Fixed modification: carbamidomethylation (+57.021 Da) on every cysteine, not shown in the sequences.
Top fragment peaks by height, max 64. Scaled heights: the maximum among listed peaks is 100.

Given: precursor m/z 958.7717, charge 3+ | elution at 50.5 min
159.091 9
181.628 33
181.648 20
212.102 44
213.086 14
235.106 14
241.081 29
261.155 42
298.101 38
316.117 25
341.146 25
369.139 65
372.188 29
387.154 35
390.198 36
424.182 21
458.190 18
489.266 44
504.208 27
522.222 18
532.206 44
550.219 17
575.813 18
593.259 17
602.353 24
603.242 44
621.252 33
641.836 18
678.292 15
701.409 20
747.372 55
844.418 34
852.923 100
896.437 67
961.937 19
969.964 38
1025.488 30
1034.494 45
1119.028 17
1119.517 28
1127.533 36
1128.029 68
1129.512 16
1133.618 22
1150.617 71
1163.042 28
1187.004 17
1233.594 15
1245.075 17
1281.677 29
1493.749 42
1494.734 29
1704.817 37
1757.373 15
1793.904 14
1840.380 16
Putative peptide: EEGAYAWEFSPNPDMPNHTVIVENK (secure, 99%)
Mods: none | Elemental formula: C128H184N32O42S | Intensity explained: 79% | Backbone bonds with an ion: 16 of 24 | Organism: Saccharomyces cerevisiae | Measured neutral mass: 2873.293 Da | Cleavage: one end was not made by the enzyme | Order not fixed by the main ion series: E1-G3, P11-N12, P13-D14, P16-T19, N24-K25
Labelled peaks: 261.155 -> y2; 390.198 -> y3; 489.266 -> y4; 602.353 -> y5; 701.409 -> y6; 1150.617 -> y10; 575.813 -> y10++; 1281.677 -> y11; 1493.749 -> y13; 747.372 -> y13++; 1704.817 -> y15; 852.923 -> y15++; 896.437 -> y16++; 969.964 -> y17++; 1034.494 -> y18++; 1127.533 -> y19++; 1163.042 -> y20++; 316.117 -> b3; 387.154 -> b4; 550.219 -> b5; 621.252 -> b6; 372.188 -> y3-H2O; 844.418 -> y15-NH3++; 1025.488 -> y18-H2O++; 1119.028 -> y19-NH3++; 241.081 -> b2-H2O; 298.101 -> b3-H2O; 369.139 -> b4-H2O; 532.206 -> b5-H2O; 603.242 -> b6-H2O; 522.222 -> a5; 593.259 -> a6; 212.102 -> PN internal; 213.086 -> PD internal; 235.106 -> AY internal; 424.182 -> PNPD internal; 159.091 -> imm W; 1128.029 -> y19++ isotope

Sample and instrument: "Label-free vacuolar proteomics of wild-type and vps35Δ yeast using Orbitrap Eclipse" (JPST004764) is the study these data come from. Source organism: Saccharomyces cerevisiae. The study asks which proteins, especially retromer cargoes, accumulate in the vacuole when the retromer subunit Vps35 is missing. Vacuoles were isolated from wild-type and vps35 deletion budding yeast grown to stationary phase and compared by label-free proteomics. Sample conditions: strain: BY4741; material: isolated vacuoles; genotype: vps35 deletion; time: stationary phase. The protein sample was treated with trypsin for digestion. Mass spectrometer: Orbitrap Eclipse. Fragmentation method: HCD.